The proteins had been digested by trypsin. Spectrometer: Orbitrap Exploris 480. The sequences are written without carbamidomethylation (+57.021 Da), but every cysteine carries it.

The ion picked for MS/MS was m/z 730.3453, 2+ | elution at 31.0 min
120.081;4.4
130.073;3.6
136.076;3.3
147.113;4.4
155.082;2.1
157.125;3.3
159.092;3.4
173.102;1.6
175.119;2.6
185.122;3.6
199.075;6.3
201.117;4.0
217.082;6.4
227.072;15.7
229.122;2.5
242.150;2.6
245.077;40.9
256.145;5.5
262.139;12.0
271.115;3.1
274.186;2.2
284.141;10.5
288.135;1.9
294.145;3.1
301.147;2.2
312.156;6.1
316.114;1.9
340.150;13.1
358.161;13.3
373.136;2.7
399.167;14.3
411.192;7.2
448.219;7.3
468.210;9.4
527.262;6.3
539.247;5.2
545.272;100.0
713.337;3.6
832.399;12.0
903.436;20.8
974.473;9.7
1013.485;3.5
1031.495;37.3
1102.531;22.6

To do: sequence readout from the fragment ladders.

The precursor's neutral mass is 1458.676 Da, given m/z 730.3453 and charge 2+.

From the C-terminus, the y series, with water plus one proton (19.018) as its origin:
y1 147.113: +128.095 = K
y2 262.139: +115.026 = D
y3 448.219: +186.080 = W
y4 545.272: +97.053 = P
y6 832.399: +287.127 = a gap that may be M + R, or T + W (this step gives no order)
y7 903.436: +71.037 = A
y8 974.473: +71.037 = A
y9 1031.495: +57.022 = G
y10 1102.531: +71.036 = A
Beyond the last y ion, up to the whole peptide (MH+): 357.15 = residues left unassigned

b ions: N-terminus first, starting mass one proton (1.007):
b2 245.077: +244.070 = a gap that may be D + E, or M(+15.99) + P (this step gives no order)
b3 358.161: +113.084 = L/I

Partial sequence: <gap 244.070>LAGAA<gap 287.127>PWDK. L stands for leucine or isoleucine, which have the same mass.

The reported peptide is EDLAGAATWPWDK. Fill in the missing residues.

- ED: calculated 244.070, observed 244.070
- TW: calculated 287.127, observed 287.127
The peptide's calculated mass is 1458.678 Da.

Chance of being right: 0.99
Fragment assignments:
147.113: y1+
159.092: imm W
217.082: a2+
242.150: internal LAG
245.077: b2+
256.145: internal WP-CO
262.139: y2+
284.141: internal WP
288.135: internal TW
340.150: b3-H2O+
358.161: b3+
399.167: internal PWD
411.192: b4-H2O+
448.219: y3+
468.210: b5-H2O+
527.262: y4-H2O+
539.247: b6-H2O+
545.272: y4+
713.337: y5-H2O+
832.399: y6+
903.436: y7+
974.473: y8+
1013.485: y9-H2O+
1031.495: y9+
1102.531: y10+